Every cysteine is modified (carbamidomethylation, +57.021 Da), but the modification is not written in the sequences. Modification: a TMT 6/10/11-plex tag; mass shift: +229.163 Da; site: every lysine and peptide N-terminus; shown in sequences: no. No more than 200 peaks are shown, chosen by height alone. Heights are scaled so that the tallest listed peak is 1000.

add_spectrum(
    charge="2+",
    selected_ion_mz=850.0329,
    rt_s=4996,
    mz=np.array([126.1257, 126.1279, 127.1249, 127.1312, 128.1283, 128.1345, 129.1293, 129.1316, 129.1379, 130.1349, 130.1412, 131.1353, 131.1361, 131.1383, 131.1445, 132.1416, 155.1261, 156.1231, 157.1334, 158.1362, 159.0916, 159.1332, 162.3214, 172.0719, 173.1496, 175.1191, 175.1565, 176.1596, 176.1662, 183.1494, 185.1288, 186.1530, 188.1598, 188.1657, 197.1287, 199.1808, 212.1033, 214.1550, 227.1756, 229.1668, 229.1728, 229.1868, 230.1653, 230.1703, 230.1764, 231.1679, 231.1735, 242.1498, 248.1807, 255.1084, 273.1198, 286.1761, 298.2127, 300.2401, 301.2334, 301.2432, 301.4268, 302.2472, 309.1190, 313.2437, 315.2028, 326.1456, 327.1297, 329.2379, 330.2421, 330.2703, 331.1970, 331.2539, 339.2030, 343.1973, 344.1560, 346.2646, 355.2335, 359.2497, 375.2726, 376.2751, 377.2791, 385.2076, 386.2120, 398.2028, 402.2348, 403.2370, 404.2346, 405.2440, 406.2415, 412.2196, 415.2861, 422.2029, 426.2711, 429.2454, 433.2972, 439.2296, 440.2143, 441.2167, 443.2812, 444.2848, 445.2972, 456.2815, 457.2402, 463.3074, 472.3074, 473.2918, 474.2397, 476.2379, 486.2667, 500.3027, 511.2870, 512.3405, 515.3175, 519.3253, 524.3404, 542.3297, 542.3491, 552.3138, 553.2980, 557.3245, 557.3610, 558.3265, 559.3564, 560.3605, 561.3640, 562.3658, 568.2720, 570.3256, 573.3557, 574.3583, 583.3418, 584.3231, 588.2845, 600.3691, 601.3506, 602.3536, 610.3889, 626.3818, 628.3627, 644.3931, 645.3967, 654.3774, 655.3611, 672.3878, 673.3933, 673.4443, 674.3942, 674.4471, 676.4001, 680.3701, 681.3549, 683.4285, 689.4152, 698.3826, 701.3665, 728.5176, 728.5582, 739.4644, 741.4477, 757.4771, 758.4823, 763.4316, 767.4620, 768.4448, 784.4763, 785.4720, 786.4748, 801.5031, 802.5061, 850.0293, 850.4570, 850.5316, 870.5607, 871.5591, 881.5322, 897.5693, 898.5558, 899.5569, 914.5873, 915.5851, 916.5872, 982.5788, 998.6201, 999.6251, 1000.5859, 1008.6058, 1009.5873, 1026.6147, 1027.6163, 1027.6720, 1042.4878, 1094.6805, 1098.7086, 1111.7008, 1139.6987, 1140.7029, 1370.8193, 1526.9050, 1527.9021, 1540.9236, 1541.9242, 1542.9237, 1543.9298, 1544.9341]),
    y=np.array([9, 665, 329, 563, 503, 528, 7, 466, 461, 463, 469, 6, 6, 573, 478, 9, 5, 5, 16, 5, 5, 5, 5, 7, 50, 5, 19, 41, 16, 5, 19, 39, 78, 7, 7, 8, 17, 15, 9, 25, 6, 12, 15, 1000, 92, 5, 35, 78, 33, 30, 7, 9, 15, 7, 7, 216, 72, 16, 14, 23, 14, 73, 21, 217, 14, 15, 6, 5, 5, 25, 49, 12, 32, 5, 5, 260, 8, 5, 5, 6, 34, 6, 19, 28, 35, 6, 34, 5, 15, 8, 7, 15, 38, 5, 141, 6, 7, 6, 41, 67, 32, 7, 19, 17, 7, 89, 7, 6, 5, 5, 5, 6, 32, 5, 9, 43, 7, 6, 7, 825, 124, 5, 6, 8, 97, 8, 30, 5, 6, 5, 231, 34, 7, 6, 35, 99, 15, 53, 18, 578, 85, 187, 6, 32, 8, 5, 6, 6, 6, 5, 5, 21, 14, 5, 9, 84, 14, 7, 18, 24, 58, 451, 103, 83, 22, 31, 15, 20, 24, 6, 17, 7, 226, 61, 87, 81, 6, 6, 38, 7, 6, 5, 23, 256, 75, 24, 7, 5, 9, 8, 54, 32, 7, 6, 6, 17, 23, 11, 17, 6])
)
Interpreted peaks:
mz,ion
376.28,y1+
463.31,y2+
560.36,y3+
673.44,y4+
801.50,y5+
914.59,y6+
1027.67,y7+
1098.71,y8+
1370.82,y11+
329.24,b1+
443.28,b2+
500.30,b3+
601.35,b4+
672.39,b5+
785.47,b6+
898.56,b7+
1026.61,b8+
1139.70,b9+
359.25,y1-NH3+
445.30,y2-H2O+
542.35,y3-H2O+
784.48,y5-NH3+
583.34,b4-H2O+
584.32,b4-NH3+
654.38,b5-H2O+
655.36,b5-NH3+
767.46,b6-H2O+
768.44,b6-NH3+
881.53,b7-NH3+
1008.61,b8-H2O+
1009.59,b8-NH3+
301.24,a1+
415.29,a2+
472.31,a3+
573.36,a4+
644.39,a5+
757.48,a6+
870.56,a7+
998.62,a8+
1111.70,a9+
850.03,prec++
157.13,internal-AI-CO
172.07,internal-NG
185.13,internal-AI
199.18,internal-II-CO
214.16,internal-IQ-CO
227.18,internal-II
242.15,internal-IQ
255.11,internal-NGT-H2O
273.12,internal-NGT
286.18,internal-TAI
298.21,internal-AII
339.20,internal-QLP
343.20,internal-GTAI
344.16,internal-NGTA
355.23,internal-IIQ
426.27,internal-AIIQ
230.17,intact tag
126.13,reporter
126.13,reporter
127.12,reporter
127.13,reporter
128.13,reporter
128.13,reporter
129.13,reporter
129.13,reporter
129.14,reporter
130.13,reporter
130.14,reporter
131.14,reporter
131.14,reporter
131.14,reporter
131.14,reporter
132.14,reporter isotope
158.14,internal-AI-CO isotope
231.17,intact tag isotope
302.25,a1+ isotope
330.24,b1+ isotope
377.28,y1+ isotope
444.28,b2+ isotope
561.36,y3+ isotope
562.37,y3+ 2nd isotope
574.36,a4+ isotope
602.35,b4+ isotope
645.40,a5+ isotope
673.39,b5+ isotope
674.39,b5+ 2nd isotope
674.45,y4+ isotope
758.48,a6+ isotope
786.47,b6+ isotope
802.51,y5+ isotope
850.53,prec++ isotope
871.56,a7+ isotope
899.56,b7+ isotope
915.59,y6+ isotope
916.59,y6+ 2nd isotope
999.63,a8+ isotope
1027.62,b8+ isotope
1140.70,b9+ isotope
Proposed peptide: VNGTAIIQLPSK 99%
Modified residues: only the fixed ones
Formula: C71[13C]8H137N17[15N]2O21
Monoisotopic mass: 1698.0446 Da
Precursor mass error: +3.9 ppm
Explained intensity: 89%
Backbone bonds with an ion: 11 of 11
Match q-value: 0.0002
From protein: Large ribosomal subunit protein uL2m (Mrpl2, Q9D773)
Position in protein: 221-232
Neutral mass: 1698.051 Da

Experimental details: The sample analysed here came from Mus musculus. Sample conditions: run type: fraction series; material: hippocampus; time: 12 months of age; extract: RIPA-insoluble fraction (8 M urea, 2% SDS); tmt mix: wild type and N40K transgenic; fraction: 28. The proteins were cleaved with trypsin. These are HCD spectra acquired on Q Exactive HF.